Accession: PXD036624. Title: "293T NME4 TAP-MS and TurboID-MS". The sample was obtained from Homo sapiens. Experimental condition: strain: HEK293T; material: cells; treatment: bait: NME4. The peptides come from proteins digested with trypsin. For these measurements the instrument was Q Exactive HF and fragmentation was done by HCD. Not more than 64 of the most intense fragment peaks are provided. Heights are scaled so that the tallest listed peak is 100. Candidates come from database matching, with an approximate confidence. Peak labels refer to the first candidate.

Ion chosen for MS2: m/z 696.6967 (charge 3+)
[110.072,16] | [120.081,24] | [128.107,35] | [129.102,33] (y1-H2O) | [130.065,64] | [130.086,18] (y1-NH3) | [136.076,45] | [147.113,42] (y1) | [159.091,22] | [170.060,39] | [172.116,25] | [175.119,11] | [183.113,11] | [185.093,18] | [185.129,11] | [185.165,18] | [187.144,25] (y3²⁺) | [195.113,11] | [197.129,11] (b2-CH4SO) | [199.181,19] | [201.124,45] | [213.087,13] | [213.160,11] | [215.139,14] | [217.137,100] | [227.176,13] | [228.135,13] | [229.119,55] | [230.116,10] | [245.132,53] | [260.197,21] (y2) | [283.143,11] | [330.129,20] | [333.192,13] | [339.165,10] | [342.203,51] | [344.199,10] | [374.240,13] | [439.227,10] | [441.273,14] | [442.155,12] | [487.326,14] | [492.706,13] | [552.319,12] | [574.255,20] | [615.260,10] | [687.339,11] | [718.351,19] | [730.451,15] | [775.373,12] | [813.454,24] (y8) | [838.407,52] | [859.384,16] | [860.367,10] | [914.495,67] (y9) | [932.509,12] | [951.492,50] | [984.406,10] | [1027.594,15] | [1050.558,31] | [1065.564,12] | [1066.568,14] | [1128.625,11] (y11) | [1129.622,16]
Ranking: {"M[Oxidation]IQDGKGDVTITNDGAT[Dehydrated]ILK": "20%", "M[Oxidation]IQDGKGDVTITND[Dehydrated]GATILK": "15%"}